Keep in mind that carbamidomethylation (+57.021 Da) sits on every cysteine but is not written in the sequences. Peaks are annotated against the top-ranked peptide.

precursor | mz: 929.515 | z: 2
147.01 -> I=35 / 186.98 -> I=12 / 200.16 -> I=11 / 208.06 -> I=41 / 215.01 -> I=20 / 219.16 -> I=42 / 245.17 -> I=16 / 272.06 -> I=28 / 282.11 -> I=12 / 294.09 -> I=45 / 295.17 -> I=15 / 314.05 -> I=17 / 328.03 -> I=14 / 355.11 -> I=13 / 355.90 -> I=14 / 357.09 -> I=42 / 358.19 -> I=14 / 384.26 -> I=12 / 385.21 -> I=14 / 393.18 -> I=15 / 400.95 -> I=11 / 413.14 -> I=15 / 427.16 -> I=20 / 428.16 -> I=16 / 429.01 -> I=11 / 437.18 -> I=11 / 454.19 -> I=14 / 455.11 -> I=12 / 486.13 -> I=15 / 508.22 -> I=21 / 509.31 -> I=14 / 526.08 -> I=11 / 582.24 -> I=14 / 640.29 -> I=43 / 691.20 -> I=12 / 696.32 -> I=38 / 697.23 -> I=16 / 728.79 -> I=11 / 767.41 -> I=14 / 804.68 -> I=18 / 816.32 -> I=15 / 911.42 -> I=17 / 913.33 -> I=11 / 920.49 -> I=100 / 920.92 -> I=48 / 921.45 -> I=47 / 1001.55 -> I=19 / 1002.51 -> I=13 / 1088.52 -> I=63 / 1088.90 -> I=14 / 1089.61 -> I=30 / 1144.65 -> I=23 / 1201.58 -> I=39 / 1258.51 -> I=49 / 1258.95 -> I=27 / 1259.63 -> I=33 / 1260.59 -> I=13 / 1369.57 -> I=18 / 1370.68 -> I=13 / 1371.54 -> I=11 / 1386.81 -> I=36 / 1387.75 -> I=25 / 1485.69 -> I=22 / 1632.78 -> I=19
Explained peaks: 272.06 is y2, 385.21 is y3, 486.13 is y4, 696.32 is y6, 767.41 is y7, 1001.55 is y9, 1088.52 is y10, 1201.58 is y11, 1258.51 is y12, 1386.81 is y13, 1485.69 is y14, 1632.78 is y15, 1369.57 is y13-NH3, 208.06 is b2-H2O, 355.11 is b3-H2O, 454.19 is b4-H2O, 640.29 is b6-NH3, 582.24 is b5-H2O or y5-NH3, 920.49 is parent-H2O++, 697.23 is y6 isotope, 1002.51 is y9 isotope, 1370.68 is y13-NH3 isotope, 1387.75 is y13 isotope
Putative peptide: QPFVQGLSSFAPITLPR
Estimated probability: 99%
Mods: none
Elemental formula: C87H136N22O23
Intensity explained: 45%
Backbone bonds with an ion: 12 of 16
Observed mass: 1857.015 Da
Residues the ladder does not order: Q1-P2, S9-F10, P12-I13, P16-R17

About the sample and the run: The digestion used trypsin. The spectra were recorded with HCD fragmentation. Expect fragment mass errors of up to 0.5 m/z.